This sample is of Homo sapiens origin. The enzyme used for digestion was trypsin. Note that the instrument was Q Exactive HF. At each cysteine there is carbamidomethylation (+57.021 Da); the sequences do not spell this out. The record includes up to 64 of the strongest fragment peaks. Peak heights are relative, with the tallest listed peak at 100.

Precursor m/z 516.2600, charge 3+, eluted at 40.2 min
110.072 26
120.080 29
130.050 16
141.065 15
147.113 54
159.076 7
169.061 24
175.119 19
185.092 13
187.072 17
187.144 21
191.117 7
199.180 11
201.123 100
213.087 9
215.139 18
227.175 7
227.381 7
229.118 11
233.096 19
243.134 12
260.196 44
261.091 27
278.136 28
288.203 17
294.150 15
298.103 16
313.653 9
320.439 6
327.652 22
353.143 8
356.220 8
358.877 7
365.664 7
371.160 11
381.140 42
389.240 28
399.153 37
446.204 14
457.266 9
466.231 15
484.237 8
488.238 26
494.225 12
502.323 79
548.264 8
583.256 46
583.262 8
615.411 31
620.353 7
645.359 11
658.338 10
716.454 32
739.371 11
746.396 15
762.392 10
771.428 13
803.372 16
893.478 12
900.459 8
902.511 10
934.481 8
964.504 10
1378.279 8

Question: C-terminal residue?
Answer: It is arginine (R).

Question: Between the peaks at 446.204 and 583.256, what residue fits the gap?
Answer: The separation is 137.052, consistent with histidine (H) at residue mass 137.059.

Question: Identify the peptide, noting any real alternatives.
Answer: RDSSHAFTLDELR
Reliability: 0.99

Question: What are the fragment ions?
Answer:
b5+ 583.256
imm F 120.080
imm H 110.072
b6++ 327.652
y1+ 175.119
y2+ 288.203
y6+ 746.396
b4+ 446.204
y7+ 893.478
y5+ 645.359
y8+ 964.504
Further peaks fit a co-eluting peptide: EGETIIELK (2+), giving y1+ 147.113, b2+ 187.072, y2+ 260.196, y3+ 389.240, y4+ 502.323, y5+ 615.411, y6+ 716.454